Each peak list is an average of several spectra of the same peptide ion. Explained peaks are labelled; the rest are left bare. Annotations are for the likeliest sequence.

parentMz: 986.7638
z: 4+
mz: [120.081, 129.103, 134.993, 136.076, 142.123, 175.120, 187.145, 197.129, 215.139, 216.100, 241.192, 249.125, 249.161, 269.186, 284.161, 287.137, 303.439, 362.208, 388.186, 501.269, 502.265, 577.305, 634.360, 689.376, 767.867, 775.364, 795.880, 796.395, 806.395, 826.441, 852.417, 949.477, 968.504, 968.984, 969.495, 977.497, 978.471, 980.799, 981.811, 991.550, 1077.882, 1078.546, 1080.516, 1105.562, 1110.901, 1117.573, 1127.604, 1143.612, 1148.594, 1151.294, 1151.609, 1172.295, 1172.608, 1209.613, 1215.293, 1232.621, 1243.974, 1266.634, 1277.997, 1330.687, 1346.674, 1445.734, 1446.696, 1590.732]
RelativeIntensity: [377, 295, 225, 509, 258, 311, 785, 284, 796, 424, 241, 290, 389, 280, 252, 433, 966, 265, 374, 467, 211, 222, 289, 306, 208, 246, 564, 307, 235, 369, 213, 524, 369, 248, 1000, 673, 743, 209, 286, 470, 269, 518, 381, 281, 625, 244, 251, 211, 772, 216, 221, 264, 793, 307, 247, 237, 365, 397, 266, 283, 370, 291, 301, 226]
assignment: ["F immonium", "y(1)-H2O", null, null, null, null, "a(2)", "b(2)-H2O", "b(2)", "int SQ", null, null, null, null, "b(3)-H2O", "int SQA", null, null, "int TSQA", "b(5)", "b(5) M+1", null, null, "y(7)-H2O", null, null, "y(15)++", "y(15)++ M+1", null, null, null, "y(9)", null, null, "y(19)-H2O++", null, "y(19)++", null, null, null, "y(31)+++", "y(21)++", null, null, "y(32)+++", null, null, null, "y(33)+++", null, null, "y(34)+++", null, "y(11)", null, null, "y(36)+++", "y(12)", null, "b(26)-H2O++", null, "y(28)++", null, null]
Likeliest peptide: ITSQAIVDLIAQGHEVIVTHGNGPQVGM[Oxidation]INQAFEAAAK
How sure: 90%
Modified residues: oxidation on M28
Backbone bonds with an ion: 12 of 37
Source protein: Carbamate kinase-like protein YqeA (yqeA, Q46807)
Location: 27-64
Protein's organism: Escherichia coli

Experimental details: The biological material was derived from Escherichia coli. Fragmentation = HCD.